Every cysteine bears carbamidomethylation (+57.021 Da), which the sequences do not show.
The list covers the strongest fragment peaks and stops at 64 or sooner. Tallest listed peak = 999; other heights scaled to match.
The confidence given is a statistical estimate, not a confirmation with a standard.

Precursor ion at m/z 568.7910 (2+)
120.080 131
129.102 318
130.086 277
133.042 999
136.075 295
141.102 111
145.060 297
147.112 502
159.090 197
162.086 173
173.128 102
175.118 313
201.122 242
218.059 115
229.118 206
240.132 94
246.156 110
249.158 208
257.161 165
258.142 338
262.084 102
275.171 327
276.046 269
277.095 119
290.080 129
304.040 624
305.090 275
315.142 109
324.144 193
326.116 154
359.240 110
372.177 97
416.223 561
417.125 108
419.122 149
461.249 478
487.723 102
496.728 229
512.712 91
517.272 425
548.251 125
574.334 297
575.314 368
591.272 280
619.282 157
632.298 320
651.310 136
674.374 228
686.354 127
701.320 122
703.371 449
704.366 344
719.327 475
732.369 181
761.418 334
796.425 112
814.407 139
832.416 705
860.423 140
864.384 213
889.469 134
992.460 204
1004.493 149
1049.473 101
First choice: IYQIAPM(ox)ER [0.90]
Chemical formula: C50H81N13O15S; Explained intensity: 10%; Protein: NR LBD domain-containing protein (CELE_Y39E4B.10, A0A679L8N0); Residues: 190-198; Taxon: Caenorhabditis elegans; Residues whose order the peaks leave open: I1-Y2, P6-E8
Annotated peaks:
120.080 131 none
129.102 318 none
130.086 277 none
133.042 999 none
136.075 295 imm. Y
141.102 111 none
145.060 297 none
147.112 502 none
159.090 197 none
162.086 173 none
173.128 102 none
175.118 313 y1
201.122 242 none
218.059 115 none
229.118 206 none
240.132 94 none
246.156 110 none
249.158 208 a2
257.161 165 none
258.142 338 none
262.084 102 none
275.171 327 none
276.046 269 none
277.095 119 none
290.080 129 none
304.040 624 none
305.090 275 none
315.142 109 none
324.144 193 none
326.116 154 none
359.240 110 none
372.177 97 none
416.223 561 none
417.125 108 none
419.122 149 none
461.249 478 none
487.723 102 none
496.728 229 none
512.712 91 none
517.272 425 none
548.251 125 y4
574.334 297 none
575.314 368 none
591.272 280 none
619.282 157 y5
632.298 320 none
651.310 136 none
674.374 228 none
686.354 127 none
701.320 122 none
703.371 449 none
704.366 344 none
719.327 475 none
732.369 181 y6
761.418 334 none
796.425 112 y7-64
814.407 139 none
832.416 705 none
860.423 140 y7
864.384 213 none
889.469 134 none
992.460 204 none
1004.493 149 none
1049.473 101 none

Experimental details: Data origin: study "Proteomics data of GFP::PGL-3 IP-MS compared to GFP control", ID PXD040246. The analysed material came from Caenorhabditis elegans. Experimental condition: material: embryos; treatment: heat stress (26 °C); extract: GFP-Trap immunoprecipitation. Digestion was done with trypsin. Fragment spectra were generated by HCD and measured on Orbitrap Exploris 480.